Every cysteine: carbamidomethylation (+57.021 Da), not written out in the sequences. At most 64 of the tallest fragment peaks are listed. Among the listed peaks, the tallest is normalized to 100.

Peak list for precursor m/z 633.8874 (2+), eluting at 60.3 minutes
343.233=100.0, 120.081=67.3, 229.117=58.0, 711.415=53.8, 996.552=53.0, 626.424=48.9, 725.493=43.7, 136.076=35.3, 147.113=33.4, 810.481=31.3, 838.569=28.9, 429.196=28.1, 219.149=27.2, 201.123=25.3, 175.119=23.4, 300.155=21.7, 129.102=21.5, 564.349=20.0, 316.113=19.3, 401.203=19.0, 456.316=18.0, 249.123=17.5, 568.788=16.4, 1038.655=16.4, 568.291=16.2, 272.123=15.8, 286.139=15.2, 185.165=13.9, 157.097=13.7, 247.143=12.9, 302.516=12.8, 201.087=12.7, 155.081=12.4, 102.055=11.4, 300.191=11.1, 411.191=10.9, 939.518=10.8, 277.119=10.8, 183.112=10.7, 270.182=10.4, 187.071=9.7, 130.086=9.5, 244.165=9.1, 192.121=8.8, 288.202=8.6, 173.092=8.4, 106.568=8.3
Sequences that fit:
* LDAELVGLLPVK | firm, 99%
Formula: C59H103N13O17
Intensity explained: 52%
Bond coverage: 8 of 11
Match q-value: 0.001
From protein: Clathrin light chain (CAUS1442_LOCUS10656, A0A7R9WYY1)
Location: 169-180
Organism: Craspedostauros australis
Residues the ladder does not order: L1-D2, G7-L8, P10-V11
What each peak is: {"y1": 147.113, "y3": 343.233, "y4": 456.316, "y6": 626.424, "y7": 725.493, "y8": 838.569, "y10": 1038.655, "b2": 229.117, "b3": 300.155, "b4": 429.196, "y1-18": 129.102, "y1-17": 130.086, "b4-18": 411.191, "a2": 201.123, "a4": 401.203, "VG internal": 157.097, "AE-28 internal": 173.092, "DA internal": 187.071, "AE internal": 201.087, "LVG internal": 270.182, "DAE internal": 316.113, "imm. E": 102.055}

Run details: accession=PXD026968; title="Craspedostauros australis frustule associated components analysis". Source organism: Craspedostauros australis. Sample conditions: material: frustule (cell wall) extract. Proteins were proteolysed with trypsin. MS used: Q Exactive HF.